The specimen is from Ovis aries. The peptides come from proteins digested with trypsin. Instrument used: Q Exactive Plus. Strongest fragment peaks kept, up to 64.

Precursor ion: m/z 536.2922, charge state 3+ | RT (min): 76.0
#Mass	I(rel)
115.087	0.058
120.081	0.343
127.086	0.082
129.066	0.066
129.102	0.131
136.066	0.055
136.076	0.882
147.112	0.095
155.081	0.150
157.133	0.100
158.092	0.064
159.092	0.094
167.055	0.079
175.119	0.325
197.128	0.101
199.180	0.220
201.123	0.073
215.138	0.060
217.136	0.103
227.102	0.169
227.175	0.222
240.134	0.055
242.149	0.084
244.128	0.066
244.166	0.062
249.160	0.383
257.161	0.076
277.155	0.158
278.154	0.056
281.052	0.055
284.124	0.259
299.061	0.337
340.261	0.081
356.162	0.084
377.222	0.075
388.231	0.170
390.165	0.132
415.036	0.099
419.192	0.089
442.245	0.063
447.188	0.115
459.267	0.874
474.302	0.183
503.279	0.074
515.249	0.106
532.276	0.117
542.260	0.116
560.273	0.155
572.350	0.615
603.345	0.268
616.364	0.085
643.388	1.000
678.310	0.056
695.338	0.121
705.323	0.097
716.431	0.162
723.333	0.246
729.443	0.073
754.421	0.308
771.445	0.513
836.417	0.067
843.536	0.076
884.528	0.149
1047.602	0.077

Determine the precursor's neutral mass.
1605.855 Da, the result of (m/z minus 1.00728) times 3.

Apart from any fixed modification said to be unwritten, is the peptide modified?
No.

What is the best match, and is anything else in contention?
YLGPEYLQAIANVR
Confidence: 99%

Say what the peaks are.
y1 = 175.119 | y3 = 388.231 | y4 = 459.267 | y5 = 572.350 | y6 = 643.388 | y7 = 771.445 | y8 = 884.528 | y9 = 1047.602 | b2 = 277.155 | b5 = 560.273 | b6 = 723.333 | b7 = 836.417 | y1-NH3 = 158.092 | y2-NH3 = 257.161 | y4-NH3 = 442.245 | y7-NH3 = 754.421 | b5-H2O = 542.260 | b6-H2O = 705.323 | a2 = 249.160 | a5 = 532.276 | a6 = 695.338 | int. GP-CO = 127.086 | int. GP = 155.081 | int. PE = 227.102 | int. LQ = 242.149 | int. GPE = 284.124 | int. PEY = 390.165 | int. GPEY = 447.188 | Imm-Y = 136.076